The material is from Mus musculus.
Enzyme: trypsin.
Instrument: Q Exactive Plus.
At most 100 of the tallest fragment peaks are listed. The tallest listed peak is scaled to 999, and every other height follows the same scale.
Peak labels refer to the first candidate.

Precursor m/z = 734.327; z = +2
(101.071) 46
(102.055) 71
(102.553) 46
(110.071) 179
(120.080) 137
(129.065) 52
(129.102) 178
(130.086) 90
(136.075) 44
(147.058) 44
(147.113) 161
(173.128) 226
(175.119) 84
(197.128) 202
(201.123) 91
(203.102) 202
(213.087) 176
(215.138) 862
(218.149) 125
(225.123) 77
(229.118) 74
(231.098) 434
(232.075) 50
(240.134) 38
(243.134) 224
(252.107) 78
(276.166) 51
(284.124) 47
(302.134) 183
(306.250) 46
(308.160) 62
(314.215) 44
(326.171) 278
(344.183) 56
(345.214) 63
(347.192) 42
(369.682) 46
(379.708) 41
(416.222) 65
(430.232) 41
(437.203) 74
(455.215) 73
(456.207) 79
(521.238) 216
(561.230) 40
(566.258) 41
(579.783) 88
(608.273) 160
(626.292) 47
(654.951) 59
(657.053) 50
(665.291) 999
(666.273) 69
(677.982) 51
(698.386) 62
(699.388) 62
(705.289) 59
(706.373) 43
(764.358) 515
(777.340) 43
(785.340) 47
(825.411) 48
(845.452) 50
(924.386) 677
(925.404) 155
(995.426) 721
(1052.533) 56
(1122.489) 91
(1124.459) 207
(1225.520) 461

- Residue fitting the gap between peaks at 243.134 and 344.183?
  A residue mass of 101.048, that of threonine (T), matches the observed gap of 101.049.

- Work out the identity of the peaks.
  * 147.113 = y_1 +K
* 218.149 = y_2 +A
* 347.192 = y_3 +E
* 521.238 = y_4 +C[+71.0371]
* 608.273 = y_5 +S
* 665.291 = y_6 +G
* 764.358 = y_7 +V
* 924.386 = y_8 +C[+57.0215]
* 995.426 = y_9 +A
* 1124.459 = y_10 +E
* 1225.520 = y_11 +T
* 243.134 = b_2 +EI
* 344.183 = b_3 +T
* 129.102 = y_1-H2O
* 130.086 = y_1-NH3
* 201.123 = y_2-NH3
* 225.123 = b_2-H2O
* 326.171 = b_3-H2O
* 455.215 = b_4-H2O
* 102.055 = a_1
* 215.138 = a_2
* 203.102 = int. TE-CO
* 213.087 = int. TE-H2O
* 231.098 = int. TE
* 232.075 = int. AC[+57.0215]
* 284.124 = int. TEA-H2O
* 302.134 = int. TEA

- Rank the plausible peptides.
  EITEAC[+57.0215]VGSC[+71.0371]EAK (prob. 90%)

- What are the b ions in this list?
  b2 and b3.

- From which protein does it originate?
  Transcription initiation factor TFIID subunit 6 (Taf6, Q62311), residues 226 to 238.

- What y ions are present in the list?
  y1, y2, y3, y4, y5, y6, y7, y8, y9, y10 and y11.